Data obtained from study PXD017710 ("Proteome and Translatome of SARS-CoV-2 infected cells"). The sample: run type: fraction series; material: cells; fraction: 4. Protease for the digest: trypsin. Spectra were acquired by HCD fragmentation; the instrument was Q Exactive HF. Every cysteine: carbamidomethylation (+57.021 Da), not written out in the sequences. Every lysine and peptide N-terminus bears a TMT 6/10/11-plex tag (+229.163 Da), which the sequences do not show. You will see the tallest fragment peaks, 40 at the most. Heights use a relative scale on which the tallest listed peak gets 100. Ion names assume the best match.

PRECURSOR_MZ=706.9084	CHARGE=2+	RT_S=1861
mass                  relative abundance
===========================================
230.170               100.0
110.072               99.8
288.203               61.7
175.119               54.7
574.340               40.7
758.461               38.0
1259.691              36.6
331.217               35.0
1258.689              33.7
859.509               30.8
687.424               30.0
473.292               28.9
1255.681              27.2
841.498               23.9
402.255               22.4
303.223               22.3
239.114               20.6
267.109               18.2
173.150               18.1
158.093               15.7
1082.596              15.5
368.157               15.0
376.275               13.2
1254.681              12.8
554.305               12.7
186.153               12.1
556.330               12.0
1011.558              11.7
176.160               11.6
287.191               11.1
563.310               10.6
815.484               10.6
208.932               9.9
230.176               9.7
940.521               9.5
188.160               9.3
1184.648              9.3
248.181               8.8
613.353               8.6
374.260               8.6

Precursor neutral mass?
Using (m/z − 1.00728) × 2, the mass is 1411.802 Da.

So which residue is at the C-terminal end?
R, that is, arginine.

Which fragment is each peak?
175.119: y1, 288.203: y2, 554.305: y4, 940.521: y8, 1011.558: y9, 1082.596: y10, 331.217: b1, 402.255: b2, 473.292: b3, 574.340: b4, 687.424: b5, 758.461: b6, 859.509: b7, 563.310: b9++, 158.093: y1-NH3, 556.330: b4-H2O, 841.498: b7-H2O, 303.223: a1, 374.260: a2, 239.114: internal-TH, 267.109: internal-HE, 368.157: internal-THE, 110.072: Imm-H, 230.170: intact tag

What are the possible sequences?
#1 TAATLATHELR [0.99]

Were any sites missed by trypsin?
No missed sites.

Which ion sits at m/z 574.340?
The annotation at m/z 574.340 is b4, which stands for the first 4 residues (TAAT), charge 1+.